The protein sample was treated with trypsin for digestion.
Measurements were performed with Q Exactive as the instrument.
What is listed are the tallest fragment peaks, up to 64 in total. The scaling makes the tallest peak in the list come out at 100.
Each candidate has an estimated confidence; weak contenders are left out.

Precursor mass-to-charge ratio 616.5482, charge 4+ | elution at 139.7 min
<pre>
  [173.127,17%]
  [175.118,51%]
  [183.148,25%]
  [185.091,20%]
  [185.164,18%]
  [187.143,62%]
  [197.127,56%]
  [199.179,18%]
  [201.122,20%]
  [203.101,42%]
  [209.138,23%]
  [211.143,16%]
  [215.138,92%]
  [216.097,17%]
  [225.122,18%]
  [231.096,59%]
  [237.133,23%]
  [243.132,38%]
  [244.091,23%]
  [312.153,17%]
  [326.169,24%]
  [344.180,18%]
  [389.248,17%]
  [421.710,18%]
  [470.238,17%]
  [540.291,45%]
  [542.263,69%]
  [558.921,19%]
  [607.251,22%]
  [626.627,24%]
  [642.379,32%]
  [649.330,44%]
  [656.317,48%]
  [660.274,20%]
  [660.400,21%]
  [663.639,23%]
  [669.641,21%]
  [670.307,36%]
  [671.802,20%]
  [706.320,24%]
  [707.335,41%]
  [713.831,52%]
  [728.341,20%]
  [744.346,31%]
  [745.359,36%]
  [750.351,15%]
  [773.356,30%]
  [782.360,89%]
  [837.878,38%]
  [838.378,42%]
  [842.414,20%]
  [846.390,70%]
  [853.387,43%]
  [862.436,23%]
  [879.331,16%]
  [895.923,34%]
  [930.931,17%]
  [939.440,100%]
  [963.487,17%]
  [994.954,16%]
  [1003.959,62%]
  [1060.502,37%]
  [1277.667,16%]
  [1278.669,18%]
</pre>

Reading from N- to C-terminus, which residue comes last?
R, arginine.

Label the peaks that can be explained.
175.118 y1 | 187.143 a2 | 197.127 b2-H2O | 203.101 internal TE-CO | 215.138 b2 | 225.122 internal EL-H2O | 231.096 internal TE | 243.132 internal EL | 326.169 b3-H2O | 344.180 b3 | 542.263 y8^2+ | 626.627 y15^3+ | 656.317 y10^2+ | 669.641 y16^3+ | 707.335 y17^3+ | 713.831 y11^2+ | 750.351 y18^3+ | 773.356 y12-H2O^2+ | 782.360 y12^2+ | 837.878 y13-NH3^2+ | 838.378 y13-NH3^2+ iso1 | 846.390 y13^2+ | 895.923 y14^2+ | 930.931 y15-NH3^2+ | 939.440 y15^2+ | 994.954 y16-H2O^2+ | 1003.959 y16^2+ | 1060.502 y17^2+

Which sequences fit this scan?
ITELESVQHDIDSMREEYLR (very high, 99%)

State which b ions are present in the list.
b2 and b3.

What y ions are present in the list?
y1, y8, y10, y11, y12, y13, y14, y15, y16, y17 and y18.

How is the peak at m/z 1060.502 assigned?
The peak at m/z 1060.502 belongs to y17^2+, i.e. the last 17 residues (LESVQHDIDSMREEYLR), charge 2+.